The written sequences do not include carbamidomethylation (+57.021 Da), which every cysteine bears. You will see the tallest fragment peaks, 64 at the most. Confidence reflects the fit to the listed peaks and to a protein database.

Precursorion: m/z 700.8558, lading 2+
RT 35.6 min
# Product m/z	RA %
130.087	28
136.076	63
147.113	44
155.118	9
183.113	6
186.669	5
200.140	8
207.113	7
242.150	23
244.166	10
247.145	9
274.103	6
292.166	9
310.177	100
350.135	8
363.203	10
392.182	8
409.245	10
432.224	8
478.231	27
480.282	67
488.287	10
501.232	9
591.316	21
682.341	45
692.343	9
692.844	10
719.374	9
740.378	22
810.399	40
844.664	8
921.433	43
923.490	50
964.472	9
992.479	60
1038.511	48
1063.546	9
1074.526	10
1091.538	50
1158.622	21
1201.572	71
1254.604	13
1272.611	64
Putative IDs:
- KAYDLQSDAVYK, firm, 99%
Modified residues: none
Elemental formula: C63H97N15O21
Calculated monoisotopic mass: 1399.6983 Da
Precursor mass error: -0.9 ppm
Bond coverage: 10 of 11
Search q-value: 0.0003
Protein: Nebulin (Neb, A0A571BF58)
Residues: 3855-3866
Stretches of unproven order: S7-D8
Fragment matches: 310.177 -> y2, 1201.572 -> y10, 480.282 -> y4, 1272.611 -> y11, 136.076 -> immonium Y, 992.479 -> b9, 923.490 -> y8, 1091.538 -> b10, 1038.511 -> y9, 682.341 -> y6, 147.113 -> y1, 921.433 -> b8, 810.399 -> y7, 130.087 -> y1-NH3, 478.231 -> b4, 242.150 -> int(LQ), 591.316 -> b5, 1254.604 -> b11, 363.203 -> b3, 692.844 -> precursor-NH3++ 13C, 409.245 -> y3, 292.166 -> y2-H2O, 692.343 -> precursor-NH3++, 1063.546 -> a10, 719.374 -> b6, 964.472 -> a9, 392.182 -> int(YDL), 350.135 -> int(AYD), 200.140 -> b2, 274.103 -> int(SDA), 183.113 -> b2-NH3

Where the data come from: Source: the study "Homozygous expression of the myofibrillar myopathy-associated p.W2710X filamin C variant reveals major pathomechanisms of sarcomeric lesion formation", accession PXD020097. The sample material stems from Mus musculus. Conditions of this sample: material: soleus muscle fiber sarcoplasm, laser-microdissected; extract: tryptic digest. Proteins were digested with trypsin. The instrument was Q Exactive.